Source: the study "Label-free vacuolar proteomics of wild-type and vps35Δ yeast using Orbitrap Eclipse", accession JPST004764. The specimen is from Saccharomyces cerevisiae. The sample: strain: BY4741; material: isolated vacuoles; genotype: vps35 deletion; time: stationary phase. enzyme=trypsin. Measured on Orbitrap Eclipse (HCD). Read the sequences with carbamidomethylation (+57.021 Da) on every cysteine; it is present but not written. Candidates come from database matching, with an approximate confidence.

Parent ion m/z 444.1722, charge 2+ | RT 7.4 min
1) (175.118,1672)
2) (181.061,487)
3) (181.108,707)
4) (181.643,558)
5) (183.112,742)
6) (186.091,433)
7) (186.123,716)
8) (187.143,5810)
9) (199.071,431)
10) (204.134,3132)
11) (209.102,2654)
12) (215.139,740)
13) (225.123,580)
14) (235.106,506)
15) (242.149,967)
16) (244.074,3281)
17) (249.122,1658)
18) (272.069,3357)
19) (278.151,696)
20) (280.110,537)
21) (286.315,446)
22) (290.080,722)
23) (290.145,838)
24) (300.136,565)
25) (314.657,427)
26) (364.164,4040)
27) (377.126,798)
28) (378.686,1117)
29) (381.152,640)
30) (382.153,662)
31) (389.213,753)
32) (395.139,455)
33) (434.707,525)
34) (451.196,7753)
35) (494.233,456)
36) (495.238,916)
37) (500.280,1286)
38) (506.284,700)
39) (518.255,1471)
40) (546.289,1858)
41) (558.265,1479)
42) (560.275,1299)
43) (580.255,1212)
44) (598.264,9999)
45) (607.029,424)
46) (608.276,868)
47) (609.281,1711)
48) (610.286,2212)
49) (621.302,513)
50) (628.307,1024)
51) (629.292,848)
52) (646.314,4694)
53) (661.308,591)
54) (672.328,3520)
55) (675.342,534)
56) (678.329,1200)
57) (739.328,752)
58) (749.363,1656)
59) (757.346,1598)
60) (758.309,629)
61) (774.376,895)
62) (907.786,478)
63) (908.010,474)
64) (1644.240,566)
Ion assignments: 204.134 = y2, 364.164 = y3, 451.196 = y4, 598.264 = y5, 290.080 = b2, 186.123 = y2-18, 580.255 = y5-18, 272.069 = b2-18, 377.126 = CFS-18 internal, 395.139 = CFS internal
Interpretation: ECFSCGK, 0.99
Molecular formula: C35H54N10O13S2
Calculated monoisotopic mass: 886.3313 Da
Precursor mass error: -1.7 ppm
Explained intensity: 34%
From protein: 1-phosphatidylinositol 3-phosphate 5-kinase FAB1 (FAB1, P34756)
Order taken from the database: E1-C2, G6-K7